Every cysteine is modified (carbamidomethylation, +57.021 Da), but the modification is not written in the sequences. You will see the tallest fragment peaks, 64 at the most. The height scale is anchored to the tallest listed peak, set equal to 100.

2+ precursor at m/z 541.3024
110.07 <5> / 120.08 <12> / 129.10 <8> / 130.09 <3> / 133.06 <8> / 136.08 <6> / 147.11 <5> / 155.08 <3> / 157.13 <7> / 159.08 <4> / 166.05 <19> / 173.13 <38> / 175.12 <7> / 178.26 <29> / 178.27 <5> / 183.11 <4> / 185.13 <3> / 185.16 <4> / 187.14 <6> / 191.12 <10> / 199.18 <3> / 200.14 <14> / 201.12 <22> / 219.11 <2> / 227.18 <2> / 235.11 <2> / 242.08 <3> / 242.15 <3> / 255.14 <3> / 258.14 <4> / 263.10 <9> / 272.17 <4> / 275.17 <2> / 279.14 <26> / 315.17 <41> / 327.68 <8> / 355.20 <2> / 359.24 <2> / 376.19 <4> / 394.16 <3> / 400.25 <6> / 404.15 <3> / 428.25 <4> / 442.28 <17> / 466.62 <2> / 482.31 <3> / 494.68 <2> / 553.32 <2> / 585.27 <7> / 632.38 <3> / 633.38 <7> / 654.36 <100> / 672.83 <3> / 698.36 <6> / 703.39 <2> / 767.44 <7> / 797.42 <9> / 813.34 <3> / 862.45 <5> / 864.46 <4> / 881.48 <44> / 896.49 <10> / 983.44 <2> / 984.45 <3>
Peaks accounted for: y1 = 175.12, y2 = 272.17, y4 = 442.28, y6 = 654.36, y6++ = 327.68, y7 = 767.44, y8 = 881.48, b2 = 201.12, b3 = 315.17, b4 = 428.25, y2-NH3 = 255.14, y8-NH3 = 864.46, b2-H2O = 183.11, a2 = 173.13, a4 = 400.25
Candidate peptides:
- TVNIPDGLPR 99%
PTMs: none | Elemental formula: C47H80N14O15 | Protein: sn-1-specific diacylglycerol lipase ABHD11 (ABHD11, A0A096NQD1) | Neutral mass: 1080.590 Da

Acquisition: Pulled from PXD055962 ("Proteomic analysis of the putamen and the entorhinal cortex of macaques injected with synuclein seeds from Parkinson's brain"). Sample details: organism: Papio (baboon). The proteins were cleaved with trypsin. Spectra were recorded on Orbitrap Fusion Lumos using HCD fragmentation.